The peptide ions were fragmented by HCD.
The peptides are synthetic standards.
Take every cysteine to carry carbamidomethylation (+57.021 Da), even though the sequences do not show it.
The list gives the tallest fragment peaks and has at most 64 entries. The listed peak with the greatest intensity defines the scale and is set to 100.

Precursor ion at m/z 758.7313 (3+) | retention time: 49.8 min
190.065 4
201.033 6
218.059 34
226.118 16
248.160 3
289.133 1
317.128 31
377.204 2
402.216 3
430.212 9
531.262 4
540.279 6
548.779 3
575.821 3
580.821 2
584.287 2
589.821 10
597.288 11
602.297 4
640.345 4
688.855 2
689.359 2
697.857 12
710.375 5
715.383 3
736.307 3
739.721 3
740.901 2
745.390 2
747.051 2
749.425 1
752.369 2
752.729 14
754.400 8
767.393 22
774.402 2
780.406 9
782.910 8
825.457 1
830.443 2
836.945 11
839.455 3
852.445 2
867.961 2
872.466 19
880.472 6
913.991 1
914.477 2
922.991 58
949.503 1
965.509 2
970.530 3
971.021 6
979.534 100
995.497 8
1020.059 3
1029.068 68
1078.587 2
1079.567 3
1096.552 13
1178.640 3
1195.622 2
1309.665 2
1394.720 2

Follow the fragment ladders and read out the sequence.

Precursor m/z 758.7313, charge 3+, neutral mass 2273.172 Da.

y ions in order from the C-terminus, measured from water plus a proton (19.018):
y2 248.160: +229.142 = a gap that could be K + T
y3 377.204: +129.044 = E
y5 597.288: +220.084 = a gap that could be G + Y
y6 710.375: +113.087 = L/I
y7 767.393: +57.018 = G
y8 880.472: +113.079 = L/I
y9 995.497: +115.025 = D
y10 1096.552: +101.055 = T
y11 1195.622: +99.070 = V
y12 1309.665: +114.043 = N
From the end of the y ladder to the whole peptide (MH+): 964.51 = a gap (residues unknown)

b ladder, starting at 1.007 for a proton, read from the N-terminus:
b2 218.059: +217.052 = a gap that could be C(+57.02) + G
b3 317.128: +99.069 = V
b4 430.212: +113.084 = L/I
b5 531.262: +101.050 = T
b6 602.297: +71.035 = A
b7 715.383: +113.086 = L/I
b8 852.445: +137.062 = H
b10 1079.567: +227.122 = a gap that could be A + R, or L/I + N, or Q + V
b11 1178.640: +99.073 = V
b13 1394.720: +216.080 = a gap that could be D + T, or E + S

b 852.445 plus y 1309.665 differs from the neutral mass plus two protons by 113.08 = L/I

Reading, N- to C-terminus: <217.052>VLTALHLNVTDLGL<220.084>E<229.142> (unresolved stretches are given as masses). Read L as L or I.

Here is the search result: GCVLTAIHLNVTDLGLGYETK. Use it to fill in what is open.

217.052: GC(cam), 217.052 by calculation
220.084: GY, 220.085 by calculation
229.142: TK, 229.143 by calculation
Whole peptide: calculated 2273.173 Da, measured 2273.172.

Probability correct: 0.99
Peak annotations:
190.07 a2
218.06 b2
248.16 y2
289.13 a3
317.13 b3
377.20 y3
402.22 a4
430.21 b4
531.26 b5
548.78 y10++
580.82 b11-H2O++
584.29 b6-H2O
589.82 b11++
597.29 y5
602.30 b6
640.35 b12++
688.86 b13-H2O++
689.36 b13-H2O++ isotope
697.86 b13++
710.38 y6
715.38 b7
739.72 y20+++
745.39 b14-H2O++
752.73 precursor-H2O+++
754.40 b14++
767.39 y7
774.40 b15-NH3++
780.41 y14++
782.91 b15++
830.44 b16-H2O++
836.95 y15++
839.46 b16++
852.45 b8
867.96 b17++
872.47 y16++
880.47 y8
913.99 y17-H2O++
914.48 y17-NH3++
922.99 y17++
949.50 b18++
970.53 y18-H2O++
971.02 y18-NH3++
979.53 y18++
995.50 y9
1020.06 y19-H2O++
1029.07 y19++
1079.57 b10
1096.55 y10
1178.64 b11
1195.62 y11
1309.67 y12
1394.72 b13